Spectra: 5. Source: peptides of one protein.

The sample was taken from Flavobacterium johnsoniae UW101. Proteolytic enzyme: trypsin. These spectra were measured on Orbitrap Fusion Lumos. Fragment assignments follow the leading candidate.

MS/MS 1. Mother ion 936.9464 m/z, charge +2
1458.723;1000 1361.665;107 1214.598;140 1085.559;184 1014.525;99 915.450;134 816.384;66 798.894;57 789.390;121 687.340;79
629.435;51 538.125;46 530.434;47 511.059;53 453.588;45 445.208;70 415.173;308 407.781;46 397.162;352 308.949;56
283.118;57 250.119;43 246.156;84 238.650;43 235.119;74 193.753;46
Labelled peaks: 235.12 is int HP | 246.16 is y2 | 250.12 is a2 | 397.16 is b3-H2O | 415.17 is b3 | 445.21 is int PFEA | 687.34 is y6 | 789.39 is y14-H2O++ | 816.38 is y7 | 915.45 is y8 | 1014.53 is y9 | 1085.56 is y10 | 1214.60 is y11 | 1361.67 is y12 | 1458.72 is y13
Possible identities:
1) NYHPFEAVVENTPEAR (confidence 0.99)

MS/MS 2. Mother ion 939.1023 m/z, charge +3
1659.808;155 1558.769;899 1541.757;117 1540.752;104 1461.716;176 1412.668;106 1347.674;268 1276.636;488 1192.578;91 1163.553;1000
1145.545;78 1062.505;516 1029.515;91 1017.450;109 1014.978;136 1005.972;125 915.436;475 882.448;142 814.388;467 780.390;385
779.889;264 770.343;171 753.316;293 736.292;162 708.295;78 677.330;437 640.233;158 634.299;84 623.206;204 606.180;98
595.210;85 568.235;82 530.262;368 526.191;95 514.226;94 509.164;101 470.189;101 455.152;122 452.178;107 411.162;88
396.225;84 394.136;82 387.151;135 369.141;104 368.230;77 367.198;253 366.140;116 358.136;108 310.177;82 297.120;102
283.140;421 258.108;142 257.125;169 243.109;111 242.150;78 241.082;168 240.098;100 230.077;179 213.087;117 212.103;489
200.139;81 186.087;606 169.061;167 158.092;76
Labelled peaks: 158.09 is a2 | 169.06 is b2-NH3 | 186.09 is b2 | 212.10 is int PN | 230.08 is int ND | 240.10 is b3-NH3 | 242.15 is int IQ | 243.11 is int NAG | 257.13 is b3 | 258.11 is int QE | 283.14 is int PNA | 297.12 is b4-NH3 | 310.18 is y2 | 358.14 is int AGND | 367.20 is y3 | 369.14 is int QEE-H2O | 387.15 is int QEE | 396.23 is int PNAL | 411.16 is b5-NH3 | 526.19 is b6-NH3 | 530.26 is y4 | 640.23 is b7-NH3 | 677.33 is y5 | 753.32 is b8-NH3 | 770.34 is b8 | 779.89 is y13++ | 780.39 is y13++ iso1 | 814.39 is y6 | 915.44 is y7 | 1014.98 is y17-NH3++ | 1062.51 is y8 | 1145.55 is y9-H2O | 1163.55 is y9 | 1276.64 is y10 | 1347.67 is y11 | 1461.72 is y12 | 1540.75 is y13-H2O | 1541.76 is y13-H2O iso1 | 1558.77 is y13 | 1659.81 is y14
Possible identities:
1) ANAGNDNIQEETPNALTFTHFYGYK (confidence 0.99)

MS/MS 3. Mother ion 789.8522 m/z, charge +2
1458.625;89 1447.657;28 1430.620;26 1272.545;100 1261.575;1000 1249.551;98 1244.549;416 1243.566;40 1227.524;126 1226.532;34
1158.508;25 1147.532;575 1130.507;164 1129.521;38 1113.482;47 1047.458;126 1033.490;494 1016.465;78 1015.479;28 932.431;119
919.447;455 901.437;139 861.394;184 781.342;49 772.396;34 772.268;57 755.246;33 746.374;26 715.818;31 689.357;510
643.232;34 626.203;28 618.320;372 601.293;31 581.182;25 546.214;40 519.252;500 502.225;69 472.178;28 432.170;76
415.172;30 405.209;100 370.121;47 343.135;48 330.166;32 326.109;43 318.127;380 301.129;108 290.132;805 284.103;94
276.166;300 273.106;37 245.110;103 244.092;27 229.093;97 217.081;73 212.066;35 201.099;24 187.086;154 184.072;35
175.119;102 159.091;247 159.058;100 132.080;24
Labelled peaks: 159.09 is immonium W | 175.12 is y1 | 201.10 is int NN-CO | 229.09 is int NN | 244.09 is int NE | 276.17 is y2 | 290.13 is a2 | 301.13 is int WN | 318.13 is b2 | 343.14 is int NNN | 405.21 is y3 | 415.17 is int WNN | 432.17 is b3 | 472.18 is int NNNE | 502.23 is y4-NH3 | 519.25 is y4 | 546.21 is b4 | 601.29 is y5-NH3 | 618.32 is y5 | 643.23 is b5-NH3 | 689.36 is y6 | 715.82 is y12-NH3++ | 772.27 is b6-NH3 | 772.40 is y7-H2O | 781.34 is parent-NH3++ | 901.44 is y8-H2O | 919.45 is y8 | 1015.48 is y9-H2O | 1016.47 is y9-NH3 | 1033.49 is y9 | 1129.52 is y10-H2O | 1130.51 is y10-NH3 | 1147.53 is y10 | 1243.57 is y11-H2O | 1244.55 is y11-NH3 | 1261.58 is y11 | 1430.62 is y12-NH3 | 1447.66 is y12
Possible identities:
1) MWNNNETAVNETR (confidence 0.99)
Apparently also in the isolation window: TDITTDAPETTEER [z=2] - 217.08 is b2 | 330.17 is b3 | 861.39 is y7 | 932.43 is y8 | 1047.46 is y9 | 1249.55 is y11

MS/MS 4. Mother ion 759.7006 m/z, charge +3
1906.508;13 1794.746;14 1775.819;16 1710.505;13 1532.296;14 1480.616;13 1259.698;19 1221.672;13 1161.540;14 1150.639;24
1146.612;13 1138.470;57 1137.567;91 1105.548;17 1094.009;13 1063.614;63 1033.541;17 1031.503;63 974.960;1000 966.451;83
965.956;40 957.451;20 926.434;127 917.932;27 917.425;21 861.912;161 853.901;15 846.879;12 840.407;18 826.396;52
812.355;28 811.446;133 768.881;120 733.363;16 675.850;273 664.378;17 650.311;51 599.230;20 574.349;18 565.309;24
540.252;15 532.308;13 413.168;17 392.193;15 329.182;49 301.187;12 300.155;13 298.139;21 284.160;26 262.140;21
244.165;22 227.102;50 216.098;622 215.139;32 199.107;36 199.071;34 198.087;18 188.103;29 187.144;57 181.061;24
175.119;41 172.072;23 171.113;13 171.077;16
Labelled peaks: 175.12 is y1 | 188.10 is a2 | 198.09 is b2-H2O | 199.07 is b2-NH3 | 199.11 is int PE-CO | 216.10 is b2 | 227.10 is int PE | 298.14 is int PEA | 301.19 is a3 | 329.18 is b3 | 392.19 is y3-NH3 | 413.17 is int PEAD | 565.31 is y5 | 599.23 is int PEADAD | 650.31 is y18+++ | 664.38 is y6 | 675.85 is y12++ | 733.36 is y13++ | 768.88 is y14++ | 811.45 is y7 | 826.40 is y15++ | 861.91 is y16++ | 917.43 is y17-H2O++ | 917.93 is y17-H2O++ iso1 | 926.43 is y17++ | 965.96 is y18-H2O++ | 966.45 is y18-NH3++ | 974.96 is y18++ | 1031.50 is y19++ | 1137.57 is y10
Possible identities:
1) TNIPEADADGRPNDFVGVYAR (confidence 0.99)

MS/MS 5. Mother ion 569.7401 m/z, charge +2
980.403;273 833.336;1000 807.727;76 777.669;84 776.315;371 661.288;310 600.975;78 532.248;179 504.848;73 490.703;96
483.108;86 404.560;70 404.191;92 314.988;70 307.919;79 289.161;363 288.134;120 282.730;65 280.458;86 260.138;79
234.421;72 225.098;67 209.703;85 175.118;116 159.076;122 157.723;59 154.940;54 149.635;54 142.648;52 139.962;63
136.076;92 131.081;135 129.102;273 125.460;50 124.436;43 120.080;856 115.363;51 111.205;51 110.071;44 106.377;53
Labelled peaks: 120.08 is immonium F | 131.08 is a2 | 159.08 is b2 | 175.12 is y1 | 288.13 is b3-H2O | 289.16 is y2 | 404.19 is y3 | 490.70 is y8++ | 532.25 is y4 | 661.29 is y5 | 776.32 is y6 | 833.34 is y7 | 980.40 is y8
Possible identities:
1) GTFGDEQDNR (confidence 0.99)

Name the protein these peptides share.
Uncharacterized protein (Fjoh_2059, A5FI83).